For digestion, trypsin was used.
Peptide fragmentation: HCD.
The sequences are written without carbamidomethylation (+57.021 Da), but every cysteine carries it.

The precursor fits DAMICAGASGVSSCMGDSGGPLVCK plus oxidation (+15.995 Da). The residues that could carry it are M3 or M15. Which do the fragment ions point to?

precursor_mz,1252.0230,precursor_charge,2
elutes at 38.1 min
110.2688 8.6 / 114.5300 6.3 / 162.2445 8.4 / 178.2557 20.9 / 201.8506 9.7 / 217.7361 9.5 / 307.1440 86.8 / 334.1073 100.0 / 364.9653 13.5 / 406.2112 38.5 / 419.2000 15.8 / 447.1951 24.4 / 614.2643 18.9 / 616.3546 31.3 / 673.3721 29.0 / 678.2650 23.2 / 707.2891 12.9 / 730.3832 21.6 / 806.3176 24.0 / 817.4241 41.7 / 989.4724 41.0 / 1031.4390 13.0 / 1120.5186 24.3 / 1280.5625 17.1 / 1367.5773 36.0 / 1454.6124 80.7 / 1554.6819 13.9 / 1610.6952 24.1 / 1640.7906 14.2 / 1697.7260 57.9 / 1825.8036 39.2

Ion(s) b3 at 334.1073, y14 at 1454.6124 and y17 at 1697.7260: match for M3, no match for M15. The site of modification is M3; the peptide is DAM[+15.9949]ICAGASGVSSCMGDSGGPLVCK.

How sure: 99%
Assignments: y2 (307.1440); b3 (334.1073); y3 (406.2112); a4 (419.2000); b4 (447.1951); b6-CH4SO (614.2643); y5 (616.3546); y6 (673.3721); b6 (678.2650); y7 (730.3832); b8 (806.3176); y8 (817.4241); y10 (989.4724); b11-H2O (1031.4390); y11 (1120.5186); y12 (1280.5625); y13 (1367.5773); y14 (1454.6124); y16 (1610.6952); y17 (1697.7260); y19 (1825.8036)